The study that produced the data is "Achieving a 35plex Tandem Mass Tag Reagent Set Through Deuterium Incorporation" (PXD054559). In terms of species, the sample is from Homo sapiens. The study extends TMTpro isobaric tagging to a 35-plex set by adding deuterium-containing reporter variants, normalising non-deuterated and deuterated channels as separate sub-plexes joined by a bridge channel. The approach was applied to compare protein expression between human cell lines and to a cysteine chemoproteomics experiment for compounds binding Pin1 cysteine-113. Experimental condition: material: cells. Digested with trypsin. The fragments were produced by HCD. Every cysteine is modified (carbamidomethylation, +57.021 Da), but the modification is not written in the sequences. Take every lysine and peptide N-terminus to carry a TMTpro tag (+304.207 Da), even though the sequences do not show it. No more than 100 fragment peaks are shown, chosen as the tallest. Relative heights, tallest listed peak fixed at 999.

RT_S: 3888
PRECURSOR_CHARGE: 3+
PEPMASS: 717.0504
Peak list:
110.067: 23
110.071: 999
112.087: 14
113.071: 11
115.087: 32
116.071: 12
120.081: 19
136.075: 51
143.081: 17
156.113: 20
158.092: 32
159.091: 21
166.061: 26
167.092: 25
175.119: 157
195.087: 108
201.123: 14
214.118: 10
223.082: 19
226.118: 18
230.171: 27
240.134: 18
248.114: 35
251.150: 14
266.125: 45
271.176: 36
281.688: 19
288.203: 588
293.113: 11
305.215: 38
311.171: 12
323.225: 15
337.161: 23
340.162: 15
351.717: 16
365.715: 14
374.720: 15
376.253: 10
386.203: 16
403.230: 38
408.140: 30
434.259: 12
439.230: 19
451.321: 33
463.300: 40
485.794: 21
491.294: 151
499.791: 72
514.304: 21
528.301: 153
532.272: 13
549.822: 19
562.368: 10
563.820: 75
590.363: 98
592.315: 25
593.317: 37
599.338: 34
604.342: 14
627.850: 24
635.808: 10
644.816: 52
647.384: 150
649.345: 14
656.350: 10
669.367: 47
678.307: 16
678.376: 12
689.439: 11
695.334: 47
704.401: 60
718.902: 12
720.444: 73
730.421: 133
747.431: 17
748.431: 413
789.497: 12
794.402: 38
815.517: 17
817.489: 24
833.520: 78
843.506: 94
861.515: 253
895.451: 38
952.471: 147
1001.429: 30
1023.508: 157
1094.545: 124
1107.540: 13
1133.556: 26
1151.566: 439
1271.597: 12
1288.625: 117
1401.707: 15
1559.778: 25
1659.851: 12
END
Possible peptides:
1) WVGTIHGAAGTVYEDLR (very high, 99%)
Chemical formula: C91[13C]7H150N24[15N]2O28; Monoisotopic mass: 2148.1288 Da; Explained intensity: 86%; Cleavages seen: 16 of 16; Neutral mass: 2148.129 Da; Order not shown by the fragments: none
Matched peaks: immonium H = 110.071; immonium R-NH3 = 112.087; int(AA-CO) = 115.087; immonium Y = 136.075; int(AA) = 143.081; y1-NH3 = 158.092; immonium W = 159.091; int(HG-CO) = 167.092; y1 = 175.119; int(HG) = 195.087; int(TV) = 201.123; int(IH) = 251.150; int(HGA) = 266.125; y2-NH3 = 271.176; y2 = 288.203; int(YE) = 293.113; cleaved tag = 305.215; int(HGAA) = 337.161; y3-NH3 = 386.203; y3 = 403.230; int(YED) = 408.140; a1 = 463.300; b1 = 491.294; b6²⁺ = 499.791; b7²⁺ = 528.301; y4 = 532.272; a2 = 562.368; b8²⁺ = 563.820; b2 = 590.363; b9²⁺ = 599.338; b10²⁺ = 627.850; y12-H2O²⁺ = 635.808; y12²⁺ = 644.816; b3 = 647.384; b11-H2O²⁺ = 669.367; y5-NH3 = 678.307; b11²⁺ = 678.376; y5 = 695.334; b12-H2O²⁺ = 718.902; b4-H2O = 730.421; b4 = 748.431; y6 = 794.402; a5 = 833.520; b5-H2O = 843.506; b5 = 861.515; y7 = 895.451; y8 = 952.471; y9 = 1023.508; y10 = 1094.545; y11-H2O = 1133.556; y11 = 1151.566; y12-NH3 = 1271.597; y12 = 1288.625; y13 = 1401.707; y15 = 1559.778